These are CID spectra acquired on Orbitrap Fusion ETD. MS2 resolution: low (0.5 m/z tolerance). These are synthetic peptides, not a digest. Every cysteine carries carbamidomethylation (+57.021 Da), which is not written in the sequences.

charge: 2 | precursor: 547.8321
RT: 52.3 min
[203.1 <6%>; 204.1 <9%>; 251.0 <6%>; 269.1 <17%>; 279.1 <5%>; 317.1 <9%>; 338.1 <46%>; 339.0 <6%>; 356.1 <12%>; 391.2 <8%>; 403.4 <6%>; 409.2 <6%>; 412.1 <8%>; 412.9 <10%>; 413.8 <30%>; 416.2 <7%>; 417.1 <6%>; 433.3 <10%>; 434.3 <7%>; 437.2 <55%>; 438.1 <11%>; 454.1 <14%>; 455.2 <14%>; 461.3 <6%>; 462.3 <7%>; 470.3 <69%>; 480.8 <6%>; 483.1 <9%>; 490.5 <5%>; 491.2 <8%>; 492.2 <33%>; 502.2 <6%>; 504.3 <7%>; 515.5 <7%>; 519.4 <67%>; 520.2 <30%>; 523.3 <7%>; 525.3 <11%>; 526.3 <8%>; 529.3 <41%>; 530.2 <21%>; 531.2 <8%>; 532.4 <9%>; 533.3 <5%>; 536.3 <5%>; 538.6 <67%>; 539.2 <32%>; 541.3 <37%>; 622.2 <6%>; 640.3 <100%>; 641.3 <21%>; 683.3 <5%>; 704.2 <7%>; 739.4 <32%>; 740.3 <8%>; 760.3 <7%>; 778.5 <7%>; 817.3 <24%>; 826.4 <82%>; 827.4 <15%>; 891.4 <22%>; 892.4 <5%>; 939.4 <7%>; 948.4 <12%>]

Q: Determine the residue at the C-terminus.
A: Lysine (K).

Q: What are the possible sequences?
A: (+42.01)-LISVVSHLGK (85%)

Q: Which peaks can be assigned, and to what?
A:
  204.1 y(2) +GK
  317.1 y(3) +L
  454.1 y(4) +H
  541.3 y(5) +S
  640.3 y(6) +V
  739.4 y(7) +V
  826.4 y(8) +S
  413.8 y(8)++
  939.4 y(9) +I
  470.3 y(9)++
  269.1 b(2) +(+42.01)-LI
  356.1 b(3) +S
  455.2 b(4) +V
  641.3 b(6) +VS
  778.5 b(7) +H
  891.4 b(8) +L
  948.4 b(9) +G
  523.3 y(5)-H2O
  622.2 y(6)-H2O
  251.0 b(2)-H2O
  338.1 b(3)-H2O
  536.3 b(5)-H2O
  760.3 b(7)-H2O
  538.6 prec-H2O++
  740.3 y(7) iso1
  827.4 y(8) iso1
  892.4 b(8) iso1